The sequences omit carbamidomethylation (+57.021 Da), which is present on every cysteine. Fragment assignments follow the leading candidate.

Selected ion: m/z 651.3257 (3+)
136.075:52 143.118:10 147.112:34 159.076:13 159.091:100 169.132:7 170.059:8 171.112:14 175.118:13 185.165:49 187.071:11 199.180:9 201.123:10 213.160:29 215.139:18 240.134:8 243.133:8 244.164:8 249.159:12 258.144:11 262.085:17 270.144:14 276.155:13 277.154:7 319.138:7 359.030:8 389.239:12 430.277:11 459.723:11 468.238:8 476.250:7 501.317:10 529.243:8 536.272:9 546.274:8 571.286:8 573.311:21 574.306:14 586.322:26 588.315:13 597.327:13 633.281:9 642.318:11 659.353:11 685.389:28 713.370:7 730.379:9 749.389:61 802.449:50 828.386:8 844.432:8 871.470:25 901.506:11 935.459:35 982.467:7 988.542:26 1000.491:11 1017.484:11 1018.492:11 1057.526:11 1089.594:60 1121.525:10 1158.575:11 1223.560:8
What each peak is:
- 143.118: a2
- 147.112: y1
- 159.091: immonium W
- 171.112: b2
- 258.144: y2-18
- 276.155: y2
- 319.138: internal GFN
- 389.239: y3
- 459.723: y7-17(2+)
- 468.238: y7(2+)
- 529.243: internal EWVN
- 536.272: y4
- 571.286: b6-17
- 586.322: y5-64
- 588.315: b6
- 633.281: y5-17
- 642.318: b7-17
- 659.353: b7
- 685.389: y6-64
- 713.370: b8-17
- 730.379: b8
- 749.389: y6
- 871.470: y7-64
- 935.459: y7
- 1000.491: b11-17
- 1017.484: b11
- 1018.492: b11 M+1
- 1057.526: y9-64
- 1121.525: y9
- 1158.575: y10-64
Possible identities: {"IGVGFNAATGEWVNM[+15.9949]IEK": "near certain, 99%"}
Modifications: oxidation on M15; Molecular formula: C87H134N22O27S; Share of listed intensity explained: 49%; Neutral mass: 1950.955 Da; Residues whose order the peaks leave open: I1-G2, V3-N6, G10-E11, V13-N14

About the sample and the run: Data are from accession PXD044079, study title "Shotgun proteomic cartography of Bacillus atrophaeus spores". The sample is from Bacillus atrophaeus ATCC 9372. Proteolytic enzyme: trypsin. The mass spectrometer was Q Exactive HF.